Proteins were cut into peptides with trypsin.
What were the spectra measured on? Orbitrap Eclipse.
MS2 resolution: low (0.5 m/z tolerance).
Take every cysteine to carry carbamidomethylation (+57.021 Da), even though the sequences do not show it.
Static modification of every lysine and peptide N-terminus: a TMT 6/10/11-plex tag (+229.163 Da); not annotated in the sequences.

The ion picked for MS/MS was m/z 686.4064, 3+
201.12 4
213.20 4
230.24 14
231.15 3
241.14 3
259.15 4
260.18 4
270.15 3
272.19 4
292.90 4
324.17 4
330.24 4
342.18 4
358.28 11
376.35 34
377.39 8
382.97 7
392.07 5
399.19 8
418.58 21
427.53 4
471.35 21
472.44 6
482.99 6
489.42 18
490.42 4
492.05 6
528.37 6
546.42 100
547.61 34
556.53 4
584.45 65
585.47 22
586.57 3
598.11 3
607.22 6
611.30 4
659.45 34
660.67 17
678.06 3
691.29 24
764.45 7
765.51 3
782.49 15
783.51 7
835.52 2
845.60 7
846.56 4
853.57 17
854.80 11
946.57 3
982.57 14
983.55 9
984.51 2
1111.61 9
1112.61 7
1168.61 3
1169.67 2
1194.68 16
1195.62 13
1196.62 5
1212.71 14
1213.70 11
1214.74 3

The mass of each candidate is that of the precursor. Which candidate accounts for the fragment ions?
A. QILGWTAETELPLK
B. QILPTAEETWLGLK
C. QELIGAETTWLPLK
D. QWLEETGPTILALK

Option B.

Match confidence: good
Alternatives: QIIPTAEETWLGLK [speculative]
Labelled peaks for the leading candidate: {"376.35": "y1+ +K", "489.42": "y2+ +L", "546.42": "y3+ +G", "659.45": "y4+ +L", "845.60": "y5+ +W", "946.57": "y6+ +T", "358.28": "b1+ +Q", "471.35": "b2+ +I", "584.45": "b3+ +L", "782.49": "b5+ +PT", "853.57": "b6+ +A", "982.57": "b7+ +E", "1111.61": "b8+ +E", "1212.71": "b9+ +T", "528.37": "y3-H2O+", "764.45": "b5-H2O+", "835.52": "b6-H2O+", "1194.68": "b9-H2O+", "377.39": "y1+ isotope", "490.42": "y2+ isotope", "547.61": "y3+ isotope", "585.47": "b3+ isotope", "783.51": "b5+ isotope", "846.56": "y5+ isotope", "983.55": "b7+ isotope", "1112.61": "b8+ isotope", "1195.62": "b9-H2O+ isotope", "1213.70": "b9+ isotope"}